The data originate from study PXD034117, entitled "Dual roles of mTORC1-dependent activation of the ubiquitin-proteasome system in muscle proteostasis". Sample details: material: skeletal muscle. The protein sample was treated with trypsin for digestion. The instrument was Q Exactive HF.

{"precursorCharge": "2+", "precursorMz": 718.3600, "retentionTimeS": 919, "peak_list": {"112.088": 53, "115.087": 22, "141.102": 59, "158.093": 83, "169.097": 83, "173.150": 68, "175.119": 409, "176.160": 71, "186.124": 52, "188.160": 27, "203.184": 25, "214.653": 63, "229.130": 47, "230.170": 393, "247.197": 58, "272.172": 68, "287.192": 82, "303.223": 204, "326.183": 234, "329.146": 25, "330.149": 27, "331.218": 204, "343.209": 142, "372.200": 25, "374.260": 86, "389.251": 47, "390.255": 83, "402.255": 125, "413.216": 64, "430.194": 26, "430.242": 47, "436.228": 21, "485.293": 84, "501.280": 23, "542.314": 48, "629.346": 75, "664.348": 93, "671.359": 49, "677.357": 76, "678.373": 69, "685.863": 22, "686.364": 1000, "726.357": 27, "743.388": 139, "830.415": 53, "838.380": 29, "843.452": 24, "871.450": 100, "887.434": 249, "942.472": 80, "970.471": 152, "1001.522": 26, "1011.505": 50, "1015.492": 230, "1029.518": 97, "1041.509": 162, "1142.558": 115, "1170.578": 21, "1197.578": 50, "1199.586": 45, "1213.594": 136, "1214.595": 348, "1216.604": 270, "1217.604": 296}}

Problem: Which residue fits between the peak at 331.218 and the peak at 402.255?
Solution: Taking the difference yields 71.037, in agreement with alanine (A), residue mass 71.037.

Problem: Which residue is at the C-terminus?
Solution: Arginine (R)

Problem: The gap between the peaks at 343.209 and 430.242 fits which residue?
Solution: Gap: 87.033 | Match: serine (S) | Residue mass: 87.032

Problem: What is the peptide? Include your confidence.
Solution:
1) [+229.1629]-TAM[+15.9949]GSNQASPAR | 90%

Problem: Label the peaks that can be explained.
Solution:
686.364: prec-CH4SO^2
175.119: y1
230.170: tag ion
887.434: y9
326.183: y3-NH3
303.223: a1
331.218: b1
1041.509: y11-CH4SO
970.471: y10-CH4SO
343.209: y3
743.388: y7
402.255: b2
871.450: b7-CH4SO
1029.518: b9-CH4SO
374.260: a2
485.293: b3-CH4SO
158.093: y1-NH3
629.346: y6
413.216: y4-NH3
830.415: y8
112.088: Imm-R-NH3
542.314: b4-CH4SO
229.130: y2-NH3
430.242: y4
726.357: y7-NH3
372.200: y7^2
501.280: y5

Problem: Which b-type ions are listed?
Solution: b1 and b2.

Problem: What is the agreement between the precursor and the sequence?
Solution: That is an error of -2.3 ppm, since the calculated m/z is 718.3617.

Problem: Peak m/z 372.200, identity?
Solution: Identity of m/z 372.200: y7^2 - the last 7 residues (NQASPAR), charge 2+.